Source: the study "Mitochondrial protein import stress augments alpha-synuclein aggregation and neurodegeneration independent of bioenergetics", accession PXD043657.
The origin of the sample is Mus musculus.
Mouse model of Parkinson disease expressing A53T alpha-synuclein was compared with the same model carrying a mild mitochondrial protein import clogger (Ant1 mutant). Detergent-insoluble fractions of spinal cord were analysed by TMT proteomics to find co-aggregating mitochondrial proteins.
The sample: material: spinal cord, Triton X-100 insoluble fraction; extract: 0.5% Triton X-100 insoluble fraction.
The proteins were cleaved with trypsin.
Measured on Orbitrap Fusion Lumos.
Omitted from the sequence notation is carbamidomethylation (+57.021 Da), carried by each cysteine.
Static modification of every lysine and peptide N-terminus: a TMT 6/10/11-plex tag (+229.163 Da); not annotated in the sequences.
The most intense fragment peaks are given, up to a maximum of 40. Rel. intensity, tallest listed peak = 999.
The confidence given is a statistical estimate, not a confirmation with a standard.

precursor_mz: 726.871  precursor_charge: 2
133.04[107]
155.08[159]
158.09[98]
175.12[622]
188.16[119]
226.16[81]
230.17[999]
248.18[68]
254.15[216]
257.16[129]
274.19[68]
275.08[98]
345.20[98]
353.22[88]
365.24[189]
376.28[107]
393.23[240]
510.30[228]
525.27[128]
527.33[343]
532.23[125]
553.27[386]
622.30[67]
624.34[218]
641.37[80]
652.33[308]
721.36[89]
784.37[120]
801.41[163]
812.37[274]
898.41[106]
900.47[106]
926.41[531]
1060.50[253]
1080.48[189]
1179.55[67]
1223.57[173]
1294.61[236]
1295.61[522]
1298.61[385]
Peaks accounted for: 175.12: y1, 274.19: y2, 527.33: y5, 641.37: y6, 801.41: y7, 900.47: y8, 1060.50: y9, 393.23: b1, 553.27: b2, 652.33: b3, 812.37: b4, 926.41: b5, 1080.48: b7, 1179.55: b8, 158.09: y1-NH3, 257.16: y2-NH3, 510.30: y5-NH3, 365.24: a1, 525.27: a2, 624.34: a3, 784.37: a4, 898.41: a5, 155.08: PG internal, 254.15: PGV internal, 275.08: CN internal, 353.22: PGVV internal, 133.04: C(cam) immonium, 230.17: tag ion
Putative peptide: YCVCNPGVVR - firm
Theoretical neutral mass: 1451.7216 Da
Share of listed intensity explained: 76%
Cleavages seen: 8 of 9
Source protein: IQ motif and SEC7 domain-containing protein 1 (Iqsec1, Q8R0S2)
Position in protein: 633-642
Organism: Mus musculus
Observed mass: 1451.727 Da